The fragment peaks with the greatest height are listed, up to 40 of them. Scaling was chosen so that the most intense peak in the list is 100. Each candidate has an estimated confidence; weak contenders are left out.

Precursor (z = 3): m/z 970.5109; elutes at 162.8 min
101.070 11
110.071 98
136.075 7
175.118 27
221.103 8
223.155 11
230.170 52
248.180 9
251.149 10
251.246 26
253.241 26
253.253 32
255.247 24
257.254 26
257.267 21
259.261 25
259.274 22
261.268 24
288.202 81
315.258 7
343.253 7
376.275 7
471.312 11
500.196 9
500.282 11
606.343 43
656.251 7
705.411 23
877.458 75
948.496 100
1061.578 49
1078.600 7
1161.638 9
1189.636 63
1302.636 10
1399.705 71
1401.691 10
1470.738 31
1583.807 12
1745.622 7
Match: [TMT6plex]-TFQVGDAIQHLAPGSEESSILPDLR 0.99
Elemental formula: C125[13C]4H206N33[15N]O42; Calculated monoisotopic mass: 2908.5133 Da; Error: -0.8 ppm; Intensity explained: 70%; Cleavages seen: 11 of 24; Protein: Sulfotransferase domain-containing protein (MGAL_10B054120, A0A8B6HGU1); Location: 33-57; Protein's organism: Mytilus galloprovincialis; Neutral mass: 2908.511 Da; Stretches of unproven order: T1-Q3, G5-D6, H10-L11, P13-L21, P22-D23
Peak identities:
immonium Q: 101.070
immonium H: 110.071
y(1): 175.118
int. HL-CO: 223.155
cleaved tag: 230.170
int. HL: 251.149
y(2): 288.202
int. PGSEE: 500.196
y(4): 500.282
b(3): 606.343
b(4): 705.411
b(6): 877.458
b(7): 948.496
b(8): 1061.578
a(9): 1161.638
b(9): 1189.636
y(13): 1399.705
y(14): 1470.738

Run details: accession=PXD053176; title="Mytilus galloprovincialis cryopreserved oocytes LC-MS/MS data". Taxonomy: Mytilus galloprovincialis. Experimental condition: material: oocytes; multiplexed conditions: seawater control, DMSO 1.5 M, ethylene glycol 1.5 M, each cryoprotectant with flash freezing or monitored slow freezing; fraction: 5. Protease: trypsin. Mass spectrometer: LTQ Orbitrap Elite.